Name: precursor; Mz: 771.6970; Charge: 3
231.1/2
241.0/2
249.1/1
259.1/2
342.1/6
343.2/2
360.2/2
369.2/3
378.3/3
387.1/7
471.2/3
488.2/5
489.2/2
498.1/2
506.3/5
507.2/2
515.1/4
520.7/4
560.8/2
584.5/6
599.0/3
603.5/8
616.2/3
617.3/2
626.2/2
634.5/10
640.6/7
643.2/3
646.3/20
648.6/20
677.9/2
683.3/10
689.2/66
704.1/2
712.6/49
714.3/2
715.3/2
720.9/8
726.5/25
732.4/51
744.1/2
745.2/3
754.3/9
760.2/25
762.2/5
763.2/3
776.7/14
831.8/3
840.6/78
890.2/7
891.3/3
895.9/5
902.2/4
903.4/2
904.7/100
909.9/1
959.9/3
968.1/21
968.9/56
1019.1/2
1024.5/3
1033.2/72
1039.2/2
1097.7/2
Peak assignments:
  904.7 b13(2+)
  840.6 b12(2+)
  1033.2 b15(2+)
  968.9 b14(2+)
  712.6 b10(2+)
  648.6 b9(2+)
  776.7 b11(2+)
  754.3 y12-NH3(2+) or y12-H2O(2+)
  890.2 y7
  762.2 y6
  506.3 y4
  488.2 y4-H2O
  902.2 b6
  643.2 b4-H2O
  616.2 y5-H2O
  745.2 y6-NH3
  763.2 y6+i
  507.2 y4+i
Best match: [+229.1629]-AAC[+57.0215]EQLHQQQQQQQEET
Confidence: firm, 99%
Monoisotopic mass: 2312.0654 Da; Precursor mass error: +1.6 ppm; Backbone bonds with an ion: 8 of 16; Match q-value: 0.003; Protein match: Transcriptional activator protein Pur-alpha (PURA, Q00577); Residues: 290-306; Organism: Homo sapiens; Order not shown by the fragments: A1-L6, H7-Q9, E16-T17

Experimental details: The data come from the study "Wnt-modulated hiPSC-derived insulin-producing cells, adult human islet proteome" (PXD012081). Organism of origin: Homo sapiens. Recorded for this sample: run type: fraction series; material: hiPSC-derived pancreatic endocrine cells and adult pancreatic islets (mixed in TMT pool); extract: basic pH reversed-phase peptide fraction. Enzyme used for proteolysis: trypsin. Fragmentation was carried out by CID, with Orbitrap Fusion as the instrument. MS2 resolution: low (0.5 m/z tolerance).